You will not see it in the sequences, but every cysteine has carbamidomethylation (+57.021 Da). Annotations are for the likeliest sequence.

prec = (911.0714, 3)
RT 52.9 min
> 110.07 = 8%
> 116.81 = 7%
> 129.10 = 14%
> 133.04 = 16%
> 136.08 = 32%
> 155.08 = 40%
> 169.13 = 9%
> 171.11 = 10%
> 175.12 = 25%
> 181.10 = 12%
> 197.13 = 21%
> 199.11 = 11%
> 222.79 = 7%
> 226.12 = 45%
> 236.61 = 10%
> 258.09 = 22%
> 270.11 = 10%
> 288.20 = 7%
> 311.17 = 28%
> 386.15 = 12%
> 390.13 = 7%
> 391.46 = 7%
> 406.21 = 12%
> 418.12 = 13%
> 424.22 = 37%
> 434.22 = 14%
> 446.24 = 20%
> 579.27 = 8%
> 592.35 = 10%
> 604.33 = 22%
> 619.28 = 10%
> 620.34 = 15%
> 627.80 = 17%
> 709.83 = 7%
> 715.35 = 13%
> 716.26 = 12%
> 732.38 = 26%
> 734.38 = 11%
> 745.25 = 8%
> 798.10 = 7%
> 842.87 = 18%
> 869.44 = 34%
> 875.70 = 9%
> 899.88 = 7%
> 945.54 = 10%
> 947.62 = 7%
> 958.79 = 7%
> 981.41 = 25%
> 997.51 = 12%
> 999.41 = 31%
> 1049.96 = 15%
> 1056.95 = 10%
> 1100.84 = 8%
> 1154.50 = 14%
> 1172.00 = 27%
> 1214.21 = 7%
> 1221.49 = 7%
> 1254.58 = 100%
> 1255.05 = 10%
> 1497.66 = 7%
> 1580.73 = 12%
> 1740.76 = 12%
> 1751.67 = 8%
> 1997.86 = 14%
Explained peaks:
110.07	imm H
133.04	imm C(cam)
136.08	imm Y
155.08	b2
169.13	internal-PV-CO
171.11	internal-GI
175.12	y1
181.10	internal-PT-H2O
197.13	internal-PV
199.11	internal-PT
226.12	b3
258.09	internal-PC
311.17	internal-PVN
386.15	internal-PCQ
406.21	b5-H2O
418.12	internal-PCC
424.22	b5
434.22	y3
579.27	y9^2+
592.35	a7
604.33	y5
619.28	y10-NH3^2+
620.34	b7
627.80	y10^2+
715.35	y6-NH3
732.38	y6
734.38	b8
869.44	y7
997.51	y8
999.41	y15^2+
1154.50	y18^2+
1254.58	y10
1580.73	y12
1740.76	y13
1997.86	y15
Possible identities:
* PGAPTPVNPCCYYPCQHQGICVR	99%
Formula: C116H175N35O34S4 | Calculated mass: 2730.1924 Da | Precursor mass error: +0.0 ppm | Matched intensity: 71% | Bond coverage: 15 of 22 | From protein: Prostaglandin G/H synthase 1 (PTGS1, P23219) | Protein positions: 26-48 | Residues the ladder does not order: P1-G2, P4-T5, P6-V7, P9-C10, G19-I20, C21-V22

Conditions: Origin (species): Homo sapiens. Sample conditions: clinical group: histologically normal; time: adult; material: platelets; extract: SDS-PAGE gel protein fractionation; method: gel fractionation, LTQ Orbitrap Elite; fraction: 08. How were the ions fragmented? By HCD.